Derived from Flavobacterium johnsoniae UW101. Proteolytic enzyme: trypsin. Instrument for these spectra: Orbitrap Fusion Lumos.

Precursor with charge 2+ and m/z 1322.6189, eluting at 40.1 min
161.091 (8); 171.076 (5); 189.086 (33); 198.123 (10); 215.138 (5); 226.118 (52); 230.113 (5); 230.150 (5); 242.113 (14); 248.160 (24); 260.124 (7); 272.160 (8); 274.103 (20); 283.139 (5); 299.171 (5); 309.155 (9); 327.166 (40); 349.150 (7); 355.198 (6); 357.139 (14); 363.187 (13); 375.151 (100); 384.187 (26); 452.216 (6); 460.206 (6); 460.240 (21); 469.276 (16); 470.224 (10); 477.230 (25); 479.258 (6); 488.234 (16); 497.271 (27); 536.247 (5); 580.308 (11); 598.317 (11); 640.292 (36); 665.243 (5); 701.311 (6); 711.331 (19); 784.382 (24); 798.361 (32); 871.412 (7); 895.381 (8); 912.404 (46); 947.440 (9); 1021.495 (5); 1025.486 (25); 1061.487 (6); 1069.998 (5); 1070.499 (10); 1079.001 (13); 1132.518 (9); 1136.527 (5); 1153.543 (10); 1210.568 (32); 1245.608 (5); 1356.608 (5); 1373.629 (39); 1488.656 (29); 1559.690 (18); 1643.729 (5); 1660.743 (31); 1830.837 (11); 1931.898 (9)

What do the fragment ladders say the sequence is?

Precursor m/z = 1322.6189, charge = 2+, neutral mass = 2643.223 Da.

y series, reading in from the C-terminus, initial value water plus a proton (19.018):
y2 248.160: +229.142 = a gap that could be K + T
y3 363.187: +115.027 = D
y4 477.230: +114.043 = N
y5 640.292: +163.062 = Y
y6 711.331: +71.039 = A
y7 798.361: +87.030 = S
y8 912.404: +114.043 = N
y9 1025.486: +113.082 = L/I
y10 1153.543: +128.057 = Q
y11 1210.568: +57.025 = G
y12 1373.629: +163.061 = Y
y13 1488.656: +115.027 = D
y14 1559.690: +71.034 = A
y15 1660.743: +101.053 = T
y17 1830.837: +170.094 = a gap that could be A + V, or G + L/I
y18 1931.898: +101.061 = T
From the final y ion to the full peptide (MH+): 712.33 = residues not identified by this step

The b ions, taken from the N-terminus, build up from a proton (1.007):
b2 189.086: +188.079 = a gap that could be G + M, or S + T
b3 260.124: +71.038 = A
b4 375.151: +115.027 = D
b5 488.234: +113.083 = L/I
b? 871.412: +383.178 = residues not identified by this step

Between the cleavages of b 488.234 and y 1931.898, by the precursor mass: 225.11 = a gap that could be P + Q
Between the cleavages of b 871.412 and y 1830.837, by the precursor mass: 57.01 = G
Between the cleavages of b 871.412 and y 1660.743, by the precursor mass: 113.08 = L/I

Putting the steps together: <gap 188.079>ADL<gap 225.11>TGLTADYGQLNSAYND<gap 229.142>. This is not a full sequence. Any L could be I.

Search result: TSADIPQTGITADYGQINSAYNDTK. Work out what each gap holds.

The gap of 188.079 is TS, calculated 188.080.
The gap of 225.11 is PQ, calculated 225.111.
The gap of 229.142 is TK, calculated 229.143.
The whole peptide comes to 2643.230 Da, against 2643.223 measured.

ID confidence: high
What each peak is:
b4	375.151
internal PQ	226.118
y8	912.404
internal PQT	327.166
y12	1373.629
y5	640.292
b2	189.086
y11	1210.568
y7	798.361
y15	1660.743
y13	1488.656
internal PQTGI	497.271
internal PQTG	384.187
y4	477.230
y9	1025.486
y2	248.160
a5	460.240
internal SAD	274.103
y6	711.331
y14	1559.690
b5	488.234
b3-H2O	242.113
b4-H2O	357.139
y3	363.187
y20 2+	1079.001
internal PQTGIT	598.317
y17	1830.837
b5-H2O	470.224
internal PQ-CO	198.123
y20-NH3 2+	1070.499
y10	1153.543
y18	1931.898
internal PQT-H2O	309.155
y8-NH3	895.381
a2	161.091
internal TGI	272.160
internal YGQ	349.150
b9	871.412
b3	260.124
y4-NH3	460.206
b2-H2O	171.076
y20-H2O 2+	1069.998
y10-NH3	1136.527
internal QT	230.113
y12-NH3	1356.608
internal IT	215.138
internal GQI	299.171
y15-NH3	1643.729
y2-H2O	230.150